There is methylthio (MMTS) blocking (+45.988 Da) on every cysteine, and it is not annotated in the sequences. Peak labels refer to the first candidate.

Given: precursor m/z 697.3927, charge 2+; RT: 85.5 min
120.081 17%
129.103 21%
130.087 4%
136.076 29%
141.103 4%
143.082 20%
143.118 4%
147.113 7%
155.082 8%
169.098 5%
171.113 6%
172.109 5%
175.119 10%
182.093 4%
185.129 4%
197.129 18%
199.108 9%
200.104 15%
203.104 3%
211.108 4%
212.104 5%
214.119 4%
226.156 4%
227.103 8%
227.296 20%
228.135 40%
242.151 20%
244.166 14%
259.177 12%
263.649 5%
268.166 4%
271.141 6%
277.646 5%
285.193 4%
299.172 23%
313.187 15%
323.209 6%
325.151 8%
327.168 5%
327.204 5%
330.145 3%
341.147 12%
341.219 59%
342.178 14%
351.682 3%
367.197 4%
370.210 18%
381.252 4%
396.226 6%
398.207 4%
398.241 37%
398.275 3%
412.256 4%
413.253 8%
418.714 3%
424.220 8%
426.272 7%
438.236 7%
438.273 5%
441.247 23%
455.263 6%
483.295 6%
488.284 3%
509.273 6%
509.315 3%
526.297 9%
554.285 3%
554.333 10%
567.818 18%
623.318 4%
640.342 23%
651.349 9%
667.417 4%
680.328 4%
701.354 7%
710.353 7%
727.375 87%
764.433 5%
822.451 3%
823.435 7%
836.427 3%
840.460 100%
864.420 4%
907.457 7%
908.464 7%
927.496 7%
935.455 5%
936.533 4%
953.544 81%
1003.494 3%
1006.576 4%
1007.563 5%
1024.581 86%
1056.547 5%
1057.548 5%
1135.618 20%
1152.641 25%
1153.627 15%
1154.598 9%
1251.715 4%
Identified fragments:
y1 147.113
y2 244.166
y3 341.219
y4 398.241
y5 526.297
y6 640.342
y7 727.375
y8 840.460
y9 953.544
y10 1024.581
y11 1152.641
y12 1251.715
b2 143.082
b3 242.151
b4 370.210
b5 441.247
b6 554.333
b7 667.417
y1-H2O 129.103
y1-NH3 130.087
y2-H2O 226.156
y3-H2O 323.209
y5-NH3 509.273
y6-NH3 623.318
y7-NH3 710.353
y8-H2O 822.451
y8-NH3 823.435
y10-H2O 1006.576
y10-NH3 1007.563
y11-NH3 1135.618
y11-H2O²⁺ 567.818
b5-NH3 424.220
a5 413.253
int. AV-CO 143.118
int. GP 155.082
int. AV 171.113
int. QA-CO 172.109
int. AL 185.129
int. QA 200.104
int. VQ 228.135
int. AVQ 299.172
int. QAL 313.187
int. VQAL 412.256
int. QALL 426.272
Possible peptides:
1) AAVQALLSNQGPPK 99%
Elemental formula: C61H104N18O19
Calculated mass: 1392.7725 Da
Precursor mass error: -1.2 ppm
Explained intensity: 70%
Backbone bonds with an ion: 12 of 13
Peptide ends: one end was not made by the enzyme

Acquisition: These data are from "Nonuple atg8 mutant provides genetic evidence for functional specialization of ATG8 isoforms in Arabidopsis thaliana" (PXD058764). The sample originates from Arabidopsis thaliana. Conditions of this sample: strain: Col-0; material: seedlings, 7-day-old; extract: streptavidin pull-down of biotinylated proteins, on-bead trypsin digest. Proteins were cut into peptides with trypsin. Which instrument and fragmentation? Orbitrap Exploris 480 and HCD.